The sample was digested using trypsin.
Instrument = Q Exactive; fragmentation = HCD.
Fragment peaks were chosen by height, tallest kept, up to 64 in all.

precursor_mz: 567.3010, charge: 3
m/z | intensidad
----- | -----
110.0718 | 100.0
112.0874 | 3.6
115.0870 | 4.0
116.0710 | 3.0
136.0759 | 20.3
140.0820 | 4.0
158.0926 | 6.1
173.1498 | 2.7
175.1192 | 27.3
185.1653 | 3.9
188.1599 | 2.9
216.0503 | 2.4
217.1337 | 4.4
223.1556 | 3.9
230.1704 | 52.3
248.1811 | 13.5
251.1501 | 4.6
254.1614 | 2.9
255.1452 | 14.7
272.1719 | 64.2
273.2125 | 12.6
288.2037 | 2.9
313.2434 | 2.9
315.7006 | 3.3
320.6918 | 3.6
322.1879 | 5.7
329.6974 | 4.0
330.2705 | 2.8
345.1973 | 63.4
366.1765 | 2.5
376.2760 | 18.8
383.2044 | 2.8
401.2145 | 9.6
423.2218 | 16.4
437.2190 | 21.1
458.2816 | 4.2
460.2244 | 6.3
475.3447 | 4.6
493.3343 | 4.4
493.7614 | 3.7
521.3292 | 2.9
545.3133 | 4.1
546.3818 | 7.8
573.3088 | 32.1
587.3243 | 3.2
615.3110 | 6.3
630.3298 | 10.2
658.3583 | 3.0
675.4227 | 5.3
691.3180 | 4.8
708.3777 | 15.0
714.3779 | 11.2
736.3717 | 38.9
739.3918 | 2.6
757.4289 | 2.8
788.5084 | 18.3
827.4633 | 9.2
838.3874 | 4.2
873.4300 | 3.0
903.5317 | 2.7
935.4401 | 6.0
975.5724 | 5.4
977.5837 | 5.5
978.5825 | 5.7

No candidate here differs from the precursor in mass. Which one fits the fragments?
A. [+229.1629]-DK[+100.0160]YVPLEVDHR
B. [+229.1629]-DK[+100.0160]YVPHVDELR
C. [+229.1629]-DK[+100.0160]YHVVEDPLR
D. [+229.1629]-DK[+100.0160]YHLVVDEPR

The answer is D. How many b and y ions match? 4 for A, 5 for B, 8 for C and 12 for D.

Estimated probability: 0.90
Fragment assignments: 110.0718 (immonium H), 112.0874 (immonium R-NH3), 136.0759 (immonium Y), 158.0926 (y1-NH3), 175.1192 (y1), 223.1556 (HL-CO internal), 230.1704 (tag ion), 251.1501 (HL internal), 254.1614 (y2-H2O), 255.1452 (y2-NH3), 272.1719 (y2), 345.1973 (b1), 383.2044 (y3-H2O), 401.2145 (y3), 437.2190 (b4^2+), 493.7614 (b5^2+), 545.3133 (a2), 573.3088 (b2), 615.3110 (y5), 708.3777 (a3), 714.3779 (y6), 736.3717 (b3), 827.4633 (y7), 873.4300 (b4)